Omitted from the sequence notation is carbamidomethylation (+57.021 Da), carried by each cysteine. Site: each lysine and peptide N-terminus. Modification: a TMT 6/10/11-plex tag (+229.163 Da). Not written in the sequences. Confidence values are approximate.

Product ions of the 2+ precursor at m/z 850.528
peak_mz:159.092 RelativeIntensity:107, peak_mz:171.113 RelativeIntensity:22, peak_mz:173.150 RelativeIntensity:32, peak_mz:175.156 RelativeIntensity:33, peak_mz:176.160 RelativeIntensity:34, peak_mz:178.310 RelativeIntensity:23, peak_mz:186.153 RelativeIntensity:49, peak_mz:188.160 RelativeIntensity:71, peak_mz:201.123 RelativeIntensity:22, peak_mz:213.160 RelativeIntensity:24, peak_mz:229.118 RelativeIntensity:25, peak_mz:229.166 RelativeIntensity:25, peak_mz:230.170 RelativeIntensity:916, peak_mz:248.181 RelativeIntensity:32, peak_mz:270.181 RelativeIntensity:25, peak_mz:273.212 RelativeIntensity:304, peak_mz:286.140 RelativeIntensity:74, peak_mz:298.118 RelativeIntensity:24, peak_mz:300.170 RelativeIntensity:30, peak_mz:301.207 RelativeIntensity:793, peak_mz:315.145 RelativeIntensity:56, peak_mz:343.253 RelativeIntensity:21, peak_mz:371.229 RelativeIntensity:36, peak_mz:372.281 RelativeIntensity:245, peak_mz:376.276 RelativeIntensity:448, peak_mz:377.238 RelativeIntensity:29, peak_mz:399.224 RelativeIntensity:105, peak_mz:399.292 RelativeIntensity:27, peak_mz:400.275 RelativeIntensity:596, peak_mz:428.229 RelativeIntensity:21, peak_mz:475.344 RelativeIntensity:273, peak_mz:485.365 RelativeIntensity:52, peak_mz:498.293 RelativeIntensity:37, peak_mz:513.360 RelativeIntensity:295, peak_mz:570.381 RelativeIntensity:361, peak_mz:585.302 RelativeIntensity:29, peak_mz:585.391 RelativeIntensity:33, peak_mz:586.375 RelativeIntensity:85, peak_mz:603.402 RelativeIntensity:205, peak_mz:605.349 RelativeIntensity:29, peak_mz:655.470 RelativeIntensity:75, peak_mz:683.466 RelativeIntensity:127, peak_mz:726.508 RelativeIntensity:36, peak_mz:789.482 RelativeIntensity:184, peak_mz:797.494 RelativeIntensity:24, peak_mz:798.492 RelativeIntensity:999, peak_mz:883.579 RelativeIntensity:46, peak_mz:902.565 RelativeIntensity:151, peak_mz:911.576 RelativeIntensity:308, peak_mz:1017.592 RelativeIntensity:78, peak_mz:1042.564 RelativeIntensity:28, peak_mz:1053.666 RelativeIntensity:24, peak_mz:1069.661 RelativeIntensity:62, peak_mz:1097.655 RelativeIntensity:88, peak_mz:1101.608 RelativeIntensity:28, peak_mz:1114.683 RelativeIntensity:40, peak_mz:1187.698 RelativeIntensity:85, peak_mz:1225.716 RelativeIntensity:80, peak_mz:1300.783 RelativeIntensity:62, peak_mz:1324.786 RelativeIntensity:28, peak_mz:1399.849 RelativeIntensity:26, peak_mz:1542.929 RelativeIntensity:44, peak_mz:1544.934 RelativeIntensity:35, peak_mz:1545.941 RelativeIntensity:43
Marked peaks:
immonium W	159.09
int LG	171.11
int LD-CO	201.12
int VL	213.16
int LD	229.12
whole tag	230.17
int VLG	270.18
a1	273.21
int GLD	286.14
int LW	300.17
b1	301.21
int WQ	315.15
a2	372.28
y1	376.28
int LGLD	399.22
b2	400.28
int LWQ	428.23
y2	475.34
a3	485.37
b3	513.36
b4	570.38
y3-H2O	585.39
y3-NH3	586.38
y3	603.40
a5	655.47
b5	683.47
y4	789.48
b6	798.49
a7	883.58
y5	902.57
b7	911.58
y6	1017.59
a8	1069.66
b8	1097.66
y8	1187.70
b9	1225.72
y9	1300.78
b10	1324.79
y10	1399.85
What it could be:
#1 AVLGLDLWQVK (0.99)
Explained intensity: 90%; Bond coverage: 10 of 10; Protein match: Calreticulin (Calr, P14211); Residues: 312-322; Protein's organism: Mus musculus; Observed mass: 1699.041 Da; Specificity: one end was not made by the enzyme; Order not shown by the fragments: none

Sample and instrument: Sampled organism(s): Mus musculus. Sample details: material: jejunal tissue. Enzyme used for proteolysis: trypsin. For these measurements the instrument was Orbitrap Fusion Lumos and fragmentation was done by HCD.